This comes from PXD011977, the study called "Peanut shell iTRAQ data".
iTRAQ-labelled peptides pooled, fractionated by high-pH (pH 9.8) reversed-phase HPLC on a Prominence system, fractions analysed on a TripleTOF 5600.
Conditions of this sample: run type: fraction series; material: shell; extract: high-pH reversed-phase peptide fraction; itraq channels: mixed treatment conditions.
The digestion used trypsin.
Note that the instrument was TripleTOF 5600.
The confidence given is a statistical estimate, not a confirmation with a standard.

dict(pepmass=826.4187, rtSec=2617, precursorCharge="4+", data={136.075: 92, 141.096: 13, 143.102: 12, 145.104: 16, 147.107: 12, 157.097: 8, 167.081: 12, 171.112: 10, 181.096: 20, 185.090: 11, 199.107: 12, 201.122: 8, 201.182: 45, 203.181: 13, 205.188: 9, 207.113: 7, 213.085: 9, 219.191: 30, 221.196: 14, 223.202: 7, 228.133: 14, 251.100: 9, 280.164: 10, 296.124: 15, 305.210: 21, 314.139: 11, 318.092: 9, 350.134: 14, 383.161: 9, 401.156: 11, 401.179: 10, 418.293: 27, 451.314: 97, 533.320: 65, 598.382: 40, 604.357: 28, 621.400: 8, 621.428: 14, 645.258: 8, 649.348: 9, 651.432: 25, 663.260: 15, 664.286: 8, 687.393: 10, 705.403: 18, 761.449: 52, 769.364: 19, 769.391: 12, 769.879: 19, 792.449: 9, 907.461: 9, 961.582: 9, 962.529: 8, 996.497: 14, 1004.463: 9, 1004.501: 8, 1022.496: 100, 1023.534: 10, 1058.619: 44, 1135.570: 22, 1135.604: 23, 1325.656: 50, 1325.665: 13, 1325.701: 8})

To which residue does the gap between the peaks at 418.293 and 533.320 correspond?
Gap: 115.027 | Match: aspartate (D) | Residue mass: 115.027

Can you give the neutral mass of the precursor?
In daltons, 3301.646, from (m/z − 1.00728) × 4.

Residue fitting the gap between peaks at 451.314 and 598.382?
The distance between the peaks is 147.068, which fits the residue mass of phenylalanine (F), 147.068.

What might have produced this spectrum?
(+304.21)-LDATSN(+0.98)DIPSESFDVQGYPTVYFK(+304.21)
Assignment confidence: 0.98

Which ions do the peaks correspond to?
451.314,y1
598.382,y2
761.449,y3
1058.619,y6
418.293,b1
533.320,b2
604.357,b3
705.403,b4
907.461,b6
1022.496,b7
1135.570,b8
687.393,b4-H2O
157.097,int(PS-CO)
167.081,int(PS-H2O)
171.112,int(PT-CO)
181.096,int(PT-H2O)
185.090,int(PS)
199.107,int(PT)
201.122,int(TV)
228.133,int(VQ)
318.092,int(SN(+0.98)D)
350.134,int(SFD)
663.260,int(PSESFD)
136.075,imm Y
305.210,cleaved tag